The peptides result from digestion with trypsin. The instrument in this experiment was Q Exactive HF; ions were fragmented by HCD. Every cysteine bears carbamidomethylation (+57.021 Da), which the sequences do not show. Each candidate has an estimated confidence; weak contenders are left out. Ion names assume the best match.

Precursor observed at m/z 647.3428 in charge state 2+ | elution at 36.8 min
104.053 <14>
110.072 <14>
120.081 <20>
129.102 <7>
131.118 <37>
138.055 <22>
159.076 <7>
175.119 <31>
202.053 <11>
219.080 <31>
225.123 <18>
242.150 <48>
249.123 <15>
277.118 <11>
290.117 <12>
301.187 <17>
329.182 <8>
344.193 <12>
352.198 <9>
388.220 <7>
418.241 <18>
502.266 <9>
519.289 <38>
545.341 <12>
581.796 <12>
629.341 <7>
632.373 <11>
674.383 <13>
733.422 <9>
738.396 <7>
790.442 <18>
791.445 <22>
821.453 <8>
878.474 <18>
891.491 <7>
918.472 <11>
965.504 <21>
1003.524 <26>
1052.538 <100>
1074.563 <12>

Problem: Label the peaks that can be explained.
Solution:
1052.54 → y10
242.15 → b2
175.12 → y1
965.50 → y9
120.08 → imm(F)
225.12 → b2-NH3
878.47 → y8
301.19 → a3
249.12 → internal FE-CO
674.38 → y6
581.80 → y11-H2O²⁺
545.34 → y5
277.12 → internal FE
821.45 → y7
329.18 → b3
159.08 → internal AS

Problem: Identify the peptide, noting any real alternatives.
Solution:
1) LQSSGFEASVIR (0.99)
Apparently also in the isolation window: ITHFVSAMGTTGTITGVSR, 3+, precursor 646.00. Ions: b3 352.20, y4 418.24, y5 519.29, y6 632.37, y7 733.42, y8 790.44, y9 891.49